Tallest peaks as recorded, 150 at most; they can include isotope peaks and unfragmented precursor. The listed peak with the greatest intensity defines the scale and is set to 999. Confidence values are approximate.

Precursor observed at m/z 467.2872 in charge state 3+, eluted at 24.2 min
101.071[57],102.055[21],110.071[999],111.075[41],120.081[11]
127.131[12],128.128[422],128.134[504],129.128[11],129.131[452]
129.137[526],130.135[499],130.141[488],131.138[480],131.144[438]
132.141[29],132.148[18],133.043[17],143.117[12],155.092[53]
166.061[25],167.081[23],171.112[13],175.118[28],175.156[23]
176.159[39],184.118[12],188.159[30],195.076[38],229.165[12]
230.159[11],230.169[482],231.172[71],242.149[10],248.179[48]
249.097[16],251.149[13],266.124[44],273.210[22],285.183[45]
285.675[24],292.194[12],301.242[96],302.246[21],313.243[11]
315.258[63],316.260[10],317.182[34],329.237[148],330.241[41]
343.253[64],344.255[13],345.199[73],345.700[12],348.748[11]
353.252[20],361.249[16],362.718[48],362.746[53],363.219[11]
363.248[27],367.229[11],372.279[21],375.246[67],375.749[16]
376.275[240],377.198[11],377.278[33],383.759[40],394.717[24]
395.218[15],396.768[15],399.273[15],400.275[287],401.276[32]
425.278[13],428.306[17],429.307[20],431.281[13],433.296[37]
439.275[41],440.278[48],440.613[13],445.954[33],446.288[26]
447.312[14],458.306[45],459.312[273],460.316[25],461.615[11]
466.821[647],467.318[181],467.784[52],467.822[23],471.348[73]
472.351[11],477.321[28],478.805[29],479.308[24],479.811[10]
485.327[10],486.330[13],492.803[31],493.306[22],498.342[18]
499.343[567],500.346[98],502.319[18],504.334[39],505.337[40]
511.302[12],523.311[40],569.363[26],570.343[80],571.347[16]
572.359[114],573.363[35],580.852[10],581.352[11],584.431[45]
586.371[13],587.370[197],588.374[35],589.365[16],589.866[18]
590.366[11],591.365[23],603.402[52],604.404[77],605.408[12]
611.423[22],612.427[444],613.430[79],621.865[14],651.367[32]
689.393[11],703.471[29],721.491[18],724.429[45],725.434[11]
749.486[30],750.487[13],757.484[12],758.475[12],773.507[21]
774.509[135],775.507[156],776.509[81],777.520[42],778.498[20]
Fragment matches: 376.275 is y1; 523.311 is y2; 651.367 is y3; 394.717 is y4++; 329.237 is b1; 400.275 is b2; 499.343 is b3; 612.427 is b4; 749.486 is b5; 375.246 is b5++; 439.275 is b6++; 459.312 is y2-CH4SO; 587.370 is y3-CH4SO; 724.429 is y4-CH4SO; 362.718 is y4-CH4SO++; 301.242 is a1; 372.279 is a2; 471.348 is a3; 584.431 is a4; 721.491 is a5; 445.954 is p-CH4SO+++; 461.615 is p-NH3+++; 143.117 is internal AV-CO; 171.112 is internal AV; 251.149 is internal IH; 266.124 is internal HQ; 101.071 is Imm-Q; 110.071 is Imm-H; 230.169 is tag ion; 127.131 is reporter; 128.128 is reporter; 128.134 is reporter; 129.128 is reporter; 129.131 is reporter; 129.137 is reporter; 130.135 is reporter; 130.141 is reporter; 131.138 is reporter; 131.144 is reporter; 111.075 is Imm-H iso1; 132.141 is reporter iso1; 132.148 is reporter iso1; 231.172 is tag ion iso1; 302.246 is a1 iso1; 330.241 is b1 iso1; 363.219 is y4-CH4SO++ iso1; 375.749 is b5++ iso1; 377.278 is y1 iso1; 395.218 is y4++ iso1; 401.276 is b2 iso1; 446.288 is p-CH4SO+++ iso1; 460.316 is y2-CH4SO iso1; 472.351 is a3 iso1; 500.346 is b3 iso1; 588.374 is y3-CH4SO iso1; 613.430 is b4 iso1; 725.434 is y4-CH4SO iso1; 750.487 is b5 iso1
Top candidate: (tmt)-VAVIHQM(ox)K(tmt), high
Molecular formula: C57[13C]8H112N14[15N]2O15S
Precursor mass error: -1.8 ppm
Backbone bonds with an ion: 7 of 7
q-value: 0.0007
Stretches of unproven order: none

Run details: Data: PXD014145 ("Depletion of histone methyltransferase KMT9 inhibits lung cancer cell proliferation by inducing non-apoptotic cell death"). Species: Homo sapiens. The study asks what the histone methyltransferase KMT9 does in lung cancer cells. A549 lung adenocarcinoma cells were transfected with control siRNA or siRNA against KMT9alpha (4 replicates each), and proteomes were compared by TMT multiplexing alongside RNA-Seq and functional assays. Recorded for this sample: strain: A549; material: cells; time: 3 days after transfection; medium: DMEM with 10% fetal calf serum; mixed conditions: siControl and siKMT9alpha knock-down, 4 replicates each. The protease here was trypsin. Fragmentation: HCD; instrument: Q Exactive.